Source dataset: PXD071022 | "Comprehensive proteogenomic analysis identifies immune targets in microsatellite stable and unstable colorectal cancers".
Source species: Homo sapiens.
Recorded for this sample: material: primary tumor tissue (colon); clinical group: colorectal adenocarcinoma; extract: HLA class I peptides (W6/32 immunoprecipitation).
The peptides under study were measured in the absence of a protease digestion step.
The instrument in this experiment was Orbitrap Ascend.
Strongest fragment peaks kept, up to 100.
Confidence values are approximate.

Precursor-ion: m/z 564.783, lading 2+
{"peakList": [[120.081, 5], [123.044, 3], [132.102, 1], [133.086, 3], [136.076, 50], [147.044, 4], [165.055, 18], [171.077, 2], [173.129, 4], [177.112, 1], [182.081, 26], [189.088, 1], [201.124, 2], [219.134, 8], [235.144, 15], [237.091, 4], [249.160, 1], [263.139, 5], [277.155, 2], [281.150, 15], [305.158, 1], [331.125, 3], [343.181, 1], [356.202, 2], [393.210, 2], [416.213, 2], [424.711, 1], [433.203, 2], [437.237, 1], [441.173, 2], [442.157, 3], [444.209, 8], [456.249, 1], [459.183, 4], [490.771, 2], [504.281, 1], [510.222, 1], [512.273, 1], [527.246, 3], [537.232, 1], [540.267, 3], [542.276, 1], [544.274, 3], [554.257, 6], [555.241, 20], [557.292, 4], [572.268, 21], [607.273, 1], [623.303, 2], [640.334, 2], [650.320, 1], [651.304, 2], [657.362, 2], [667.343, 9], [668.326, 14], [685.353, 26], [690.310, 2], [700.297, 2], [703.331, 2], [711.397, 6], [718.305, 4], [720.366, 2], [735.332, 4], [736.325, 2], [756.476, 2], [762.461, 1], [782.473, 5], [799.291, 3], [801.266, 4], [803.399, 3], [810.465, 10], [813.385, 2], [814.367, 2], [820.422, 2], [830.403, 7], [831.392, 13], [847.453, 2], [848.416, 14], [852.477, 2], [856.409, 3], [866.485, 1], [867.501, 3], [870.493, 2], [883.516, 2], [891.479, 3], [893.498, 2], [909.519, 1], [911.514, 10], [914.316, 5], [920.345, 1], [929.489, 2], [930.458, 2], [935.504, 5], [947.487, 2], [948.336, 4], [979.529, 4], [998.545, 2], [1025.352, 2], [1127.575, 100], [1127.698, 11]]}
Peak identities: {"y(1) +Y": 182.08, "y(2) +V": 281.15, "y(3) +Y": 444.21, "y(4) +I": 557.29, "b(4)": 459.18, "b(5) +I": 572.27, "b(6) +I": 685.35, "b(7) +Y": 848.42, "b(8) +V": 947.49, "y(2)-H2O": 263.14, "b(4)-H2O": 441.17, "b(4)-NH3": 442.16, "b(5)-H2O": 554.26, "b(5)-NH3": 555.24, "b(6)-H2O": 667.34, "b(6)-NH3": 668.33, "b(7)-H2O": 830.40, "b(7)-NH3": 831.39, "b(8)-NH3": 930.46, "a(5)": 544.27, "a(6)": 657.36, "a(7)": 820.42, "internal-IY-CO": 249.16, "internal-IY": 277.16, "internal-TDN": 331.13, "internal-DNII": 456.25, "internal-NIIY": 504.28, "imm(Y)": 136.08}
Call: QTDNIIYVY
Confidence: 0.99
Modifications: none | Chemical formula: C52H77N11O17 | Calculated mass: 1127.5499 Da | Explained intensity: 45% | Bonds covered: 5 of 8 | Protein match: Intraflagellar transport protein 172 homolog (IFT172, Q9UG01) | Protein's organism: Homo sapiens